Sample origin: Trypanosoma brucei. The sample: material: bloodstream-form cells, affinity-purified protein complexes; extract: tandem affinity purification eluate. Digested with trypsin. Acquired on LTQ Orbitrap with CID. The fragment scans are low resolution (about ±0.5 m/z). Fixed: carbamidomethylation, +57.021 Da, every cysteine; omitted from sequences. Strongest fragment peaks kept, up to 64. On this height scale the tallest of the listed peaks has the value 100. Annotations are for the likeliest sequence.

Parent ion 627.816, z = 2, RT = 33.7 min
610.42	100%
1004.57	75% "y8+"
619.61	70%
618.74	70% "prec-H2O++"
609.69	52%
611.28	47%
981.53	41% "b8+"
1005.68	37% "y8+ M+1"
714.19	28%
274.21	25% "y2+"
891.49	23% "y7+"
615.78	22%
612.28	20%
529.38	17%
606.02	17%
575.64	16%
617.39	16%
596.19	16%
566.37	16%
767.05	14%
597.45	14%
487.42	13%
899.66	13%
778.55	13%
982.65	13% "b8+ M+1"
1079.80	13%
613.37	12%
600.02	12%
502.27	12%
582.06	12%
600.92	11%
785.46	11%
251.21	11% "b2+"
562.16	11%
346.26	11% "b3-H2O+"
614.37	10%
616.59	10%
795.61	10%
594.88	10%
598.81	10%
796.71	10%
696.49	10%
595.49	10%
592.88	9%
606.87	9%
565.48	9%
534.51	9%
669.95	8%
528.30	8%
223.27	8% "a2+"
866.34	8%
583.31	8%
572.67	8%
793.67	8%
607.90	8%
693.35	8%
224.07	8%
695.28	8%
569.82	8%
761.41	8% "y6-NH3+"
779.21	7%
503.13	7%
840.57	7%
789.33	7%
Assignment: HIIINCDDVR
Certainty: 0.99
Runners-up: nothing close
Elemental formula: C52H87N17O17S
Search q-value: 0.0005
Neutral mass: 1253.617 Da